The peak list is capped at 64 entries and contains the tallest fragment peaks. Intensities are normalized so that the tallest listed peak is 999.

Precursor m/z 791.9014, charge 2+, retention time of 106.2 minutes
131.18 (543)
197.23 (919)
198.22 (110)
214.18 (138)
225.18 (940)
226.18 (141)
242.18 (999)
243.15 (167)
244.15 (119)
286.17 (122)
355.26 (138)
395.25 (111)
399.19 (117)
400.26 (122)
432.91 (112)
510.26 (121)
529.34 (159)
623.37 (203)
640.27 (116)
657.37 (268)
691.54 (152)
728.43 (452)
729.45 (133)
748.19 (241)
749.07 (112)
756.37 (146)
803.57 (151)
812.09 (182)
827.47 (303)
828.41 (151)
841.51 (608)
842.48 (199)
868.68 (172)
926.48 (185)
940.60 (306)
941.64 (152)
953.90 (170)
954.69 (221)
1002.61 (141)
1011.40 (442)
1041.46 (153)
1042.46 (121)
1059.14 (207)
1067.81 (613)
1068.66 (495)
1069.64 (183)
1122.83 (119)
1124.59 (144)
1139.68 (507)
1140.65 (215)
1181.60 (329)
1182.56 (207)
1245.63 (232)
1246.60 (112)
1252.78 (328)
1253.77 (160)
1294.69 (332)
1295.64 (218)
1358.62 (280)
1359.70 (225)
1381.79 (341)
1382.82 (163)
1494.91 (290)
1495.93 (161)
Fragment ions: 756.37 y6+, 827.47 y7+, 926.48 y8+, 1041.46 y9+, 1245.63 y11+, 623.37 y11++, 1358.62 y12+, 225.18 b2+, 395.25 b4+, 657.37 b6+, 197.23 a2+, 828.41 y7+ M+1, 1042.46 y9+ M+1, 1246.60 y11+ M+1, 1359.70 y12+ M+1
Proposed peptides:
* [Delta:H(2)C(2)]-VVIGM[Oxidation]DVAASEFFR, probability 80%
Neutral mass: 1581.788 Da

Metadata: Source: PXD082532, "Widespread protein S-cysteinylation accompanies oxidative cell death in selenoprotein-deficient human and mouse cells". Organisms in this study: Homo sapiens and Mus musculus. Recorded for this sample: extract: in-gel tryptic digest. Proteolysis: trypsin. Fragmentation by HCD; spectra measured on Orbitrap Fusion Lumos. Low-resolution MS/MS; allow 0.5 m/z on fragment masses.